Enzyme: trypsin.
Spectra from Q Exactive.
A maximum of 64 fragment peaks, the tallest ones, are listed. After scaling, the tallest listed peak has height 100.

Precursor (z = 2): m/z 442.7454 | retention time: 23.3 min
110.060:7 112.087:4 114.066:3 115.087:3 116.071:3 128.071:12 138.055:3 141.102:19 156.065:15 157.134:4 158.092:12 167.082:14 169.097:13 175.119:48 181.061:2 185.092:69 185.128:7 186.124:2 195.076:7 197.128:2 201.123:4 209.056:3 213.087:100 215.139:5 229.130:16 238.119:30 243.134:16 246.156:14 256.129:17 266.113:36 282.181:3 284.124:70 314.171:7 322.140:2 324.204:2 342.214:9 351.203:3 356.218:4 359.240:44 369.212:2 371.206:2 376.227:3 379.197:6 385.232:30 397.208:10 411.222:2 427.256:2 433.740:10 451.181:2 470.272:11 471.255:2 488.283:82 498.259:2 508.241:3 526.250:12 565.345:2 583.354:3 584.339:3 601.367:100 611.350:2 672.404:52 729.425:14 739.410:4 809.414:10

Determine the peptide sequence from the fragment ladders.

Precursor m/z = 442.7454, charge = 2+, neutral mass = 883.476 Da.

The y-ion series, read from the C-terminus, with a start of 19.018 (water plus a proton):
y1 175.119: +156.101 = R
y2 246.156: +71.037 = A
y3 359.240: +113.084 = L/I
y4 488.283: +129.043 = E
y5 601.367: +113.084 = L/I
y6 672.404: +71.037 = A
From the last y ion to the intact peptide (MH+): 212.08 = a gap, perhaps D + P

The b-ion series, read from the N-terminus, with a start of 1.007 (one proton):
b2 213.087: +212.080 = a gap, perhaps D + P
b3 284.124: +71.037 = A
b4 397.208: +113.084 = L/I
b5 526.250: +129.042 = E
Spacing between the final b ion and MH+ minus water: 340.22 = an unread stretch

Reading, N- to C-terminus: [212.080]ALELAR (unresolved stretches are given as masses). L = Leu or Ile.

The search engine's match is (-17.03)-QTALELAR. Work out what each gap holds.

The gap of 212.080 is (-17.03)-QT, calculated 212.080.
Calculated mass 883.476 Da; observed 883.476 Da.

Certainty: firm, 99%
Annotated peaks: R-NH3 immonium at 112.087, internal-AL-CO at 157.134, y(1)-NH3 at 158.092, y(1) at 175.119, a(2) at 185.092, internal-AL at 185.128, b(2)-H2O at 195.076, b(2) at 213.087, internal-LE-CO at 215.139, y(2)-NH3 at 229.130, internal-LE at 243.134, y(2) at 246.156, a(3) at 256.129, b(3)-H2O at 266.113, b(3) at 284.124, internal-ALE at 314.171, y(3)-NH3 at 342.214, internal-LEL at 356.218, y(3) at 359.240, a(4) at 369.212, b(4)-H2O at 379.197, b(4) at 397.208, internal-ALEL at 427.256, precursor-H2O^2 at 433.740, y(4)-H2O at 470.272, y(4)-NH3 at 471.255, y(4) at 488.283, a(5) at 498.259, b(5)-H2O at 508.241, b(5) at 526.250, y(5)-H2O at 583.354, y(5)-NH3 at 584.339, y(5) at 601.367, y(6) at 672.404